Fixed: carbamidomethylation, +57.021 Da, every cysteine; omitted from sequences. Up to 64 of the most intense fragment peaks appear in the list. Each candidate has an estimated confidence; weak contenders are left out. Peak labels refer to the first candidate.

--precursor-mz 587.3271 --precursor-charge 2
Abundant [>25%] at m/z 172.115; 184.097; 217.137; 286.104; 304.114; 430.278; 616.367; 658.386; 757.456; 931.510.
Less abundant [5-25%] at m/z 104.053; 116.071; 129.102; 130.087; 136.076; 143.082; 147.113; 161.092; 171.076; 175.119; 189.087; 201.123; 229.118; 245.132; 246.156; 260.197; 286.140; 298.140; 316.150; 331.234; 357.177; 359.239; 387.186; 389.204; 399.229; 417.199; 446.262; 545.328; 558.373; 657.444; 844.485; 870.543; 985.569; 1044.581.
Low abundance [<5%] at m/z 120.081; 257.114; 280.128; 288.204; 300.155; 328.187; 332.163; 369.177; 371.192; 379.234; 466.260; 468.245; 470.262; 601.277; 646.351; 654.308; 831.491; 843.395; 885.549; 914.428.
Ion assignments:
161.092: a2+
171.076: b2-H2O+
175.119: y1+
189.087: b2+
246.156: y2+
286.104: b3-H2O+
304.114: b3+
328.187: internal DIV
359.239: y3+
379.234: y6++
389.204: a4+
417.199: b4+
430.278: y4+
658.386: y5+
757.456: y6+
870.543: y7+
985.569: y8+
Peptide call: STDIVK(succ)AIAR
Probability correct: 99%
Modified residues: succinylation on K6; Chemical formula: C50H88N14O18; Theoretical neutral mass: 1172.6401 Da; Error: -0.4 ppm; Matched intensity: 36%; Bond coverage: 8 of 9; Observed mass: 1172.640 Da; Order taken from the database: S1-T2

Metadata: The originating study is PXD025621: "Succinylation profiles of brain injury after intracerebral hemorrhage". Organism of origin: Mus musculus. Brain tissue lysed in urea buffer with nicotinamide and trichostatin A, trypsin-digested, succinyllysine peptides enriched with antibody beads, C18 ZipTip desalting; EASY-nLC 1200 reverse-phase gradient, Q Exactive HF(-X) data-dependent HCD, label-free quantification. Recorded for this sample: strain: C57BL/6; material: brain tissue; treatment: sham (saline injection); time: 3 days after surgery; extract: succinyllysine-enriched peptides. Enzyme used for proteolysis: trypsin. The instrument was Q Exactive HF, and the fragmentation method was HCD.